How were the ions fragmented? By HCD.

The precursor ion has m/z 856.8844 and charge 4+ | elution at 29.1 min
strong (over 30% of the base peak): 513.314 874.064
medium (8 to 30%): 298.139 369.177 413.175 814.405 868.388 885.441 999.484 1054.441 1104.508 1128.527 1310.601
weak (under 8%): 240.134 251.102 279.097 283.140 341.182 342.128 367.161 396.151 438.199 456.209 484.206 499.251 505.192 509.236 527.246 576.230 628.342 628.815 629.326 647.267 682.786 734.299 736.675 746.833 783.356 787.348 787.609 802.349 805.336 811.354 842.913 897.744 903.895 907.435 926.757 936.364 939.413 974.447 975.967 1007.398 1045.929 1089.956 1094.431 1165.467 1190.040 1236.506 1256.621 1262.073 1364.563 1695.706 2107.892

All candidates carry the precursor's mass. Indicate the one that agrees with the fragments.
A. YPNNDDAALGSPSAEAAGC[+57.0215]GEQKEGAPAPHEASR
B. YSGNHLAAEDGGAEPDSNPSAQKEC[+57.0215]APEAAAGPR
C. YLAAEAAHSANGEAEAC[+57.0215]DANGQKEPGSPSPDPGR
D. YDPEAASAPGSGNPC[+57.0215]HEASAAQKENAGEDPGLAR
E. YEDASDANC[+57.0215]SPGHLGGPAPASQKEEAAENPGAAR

Option D.

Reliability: 0.99
Ion assignments: 251.102 = a2; 279.097 = b2; 298.139 = internal PEA; 342.128 = internal DPE; 369.177 = internal PEAA; 413.175 = internal PGSGN; 456.209 = internal PEAAS; 505.192 = b4; 513.314 = y5; 527.246 = internal PEAASA; 576.230 = b5; 628.342 = y6; 628.815 = y12(2+); 647.267 = b6; 734.299 = b7; 736.675 = y21(3+); 805.336 = b8; 814.405 = y8; 842.913 = y17(2+); 874.064 = y26(3+); 885.441 = y9; 897.744 = y27(3+); 907.435 = y18(2+); 926.757 = y28(3+); 975.967 = y19(2+); 999.484 = y10; 1104.508 = y21(2+); 1128.527 = y11; 1190.040 = y23(2+); 1256.621 = y12; 1262.073 = y25(2+); 1310.601 = y26(2+)